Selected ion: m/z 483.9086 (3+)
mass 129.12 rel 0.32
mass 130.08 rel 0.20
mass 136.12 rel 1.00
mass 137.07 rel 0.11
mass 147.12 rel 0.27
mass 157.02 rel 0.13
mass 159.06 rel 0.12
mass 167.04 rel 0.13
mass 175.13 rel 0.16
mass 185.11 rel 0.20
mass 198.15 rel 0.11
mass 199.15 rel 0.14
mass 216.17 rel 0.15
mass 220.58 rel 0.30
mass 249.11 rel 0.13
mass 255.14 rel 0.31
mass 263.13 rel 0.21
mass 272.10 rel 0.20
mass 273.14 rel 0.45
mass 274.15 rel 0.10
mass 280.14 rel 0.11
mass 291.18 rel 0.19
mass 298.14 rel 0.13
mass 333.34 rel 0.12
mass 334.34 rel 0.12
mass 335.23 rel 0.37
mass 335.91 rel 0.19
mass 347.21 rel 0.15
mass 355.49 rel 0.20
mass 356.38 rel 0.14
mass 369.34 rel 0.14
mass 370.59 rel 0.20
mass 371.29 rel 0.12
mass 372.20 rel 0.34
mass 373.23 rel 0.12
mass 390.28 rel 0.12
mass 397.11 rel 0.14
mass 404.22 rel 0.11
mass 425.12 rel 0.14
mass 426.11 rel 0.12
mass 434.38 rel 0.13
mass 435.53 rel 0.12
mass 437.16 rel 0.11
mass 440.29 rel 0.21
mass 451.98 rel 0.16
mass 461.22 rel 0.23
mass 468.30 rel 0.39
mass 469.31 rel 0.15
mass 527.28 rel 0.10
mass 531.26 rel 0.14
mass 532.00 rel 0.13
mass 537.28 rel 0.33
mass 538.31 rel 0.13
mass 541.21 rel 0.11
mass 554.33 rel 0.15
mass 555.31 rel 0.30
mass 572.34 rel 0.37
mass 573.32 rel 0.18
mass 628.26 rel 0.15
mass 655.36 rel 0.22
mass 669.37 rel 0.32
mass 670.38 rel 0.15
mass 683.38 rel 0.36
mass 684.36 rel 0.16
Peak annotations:
129.12	y1-18
147.12	y1
185.11	b3^2
216.17	y2-18
255.14	b2-17
272.10	b2
291.18	y3
335.91	y6^2
390.28	y4
468.30	b4
469.31	b4+i
537.28	b5-18
555.31	b5
683.38	b6
684.36	b6+i
Proposed sequence: DRPVSQPS[Phospho]LVGSK (0.90); alternatively DRPVSQPSLVGS[Phospho]K (0.05)
Localization is not certain.
Chemical formula: C58H101N18O23P
Theoretical neutral mass: 1448.7025 Da
Error: +1.0 ppm
Backbone bonds with an ion: 9 of 12
From protein: Serine/threonine-protein kinase WNK1 (Wnk1, P83741)
Precursor neutral mass: 1448.704 Da
Order taken from the database: D1-R2, S8-L9, G11-S12

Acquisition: Organism(s): Mus musculus. MS used: Orbitrap Fusion Lumos. Low-resolution MS/MS; allow 0.5 m/z on fragment masses.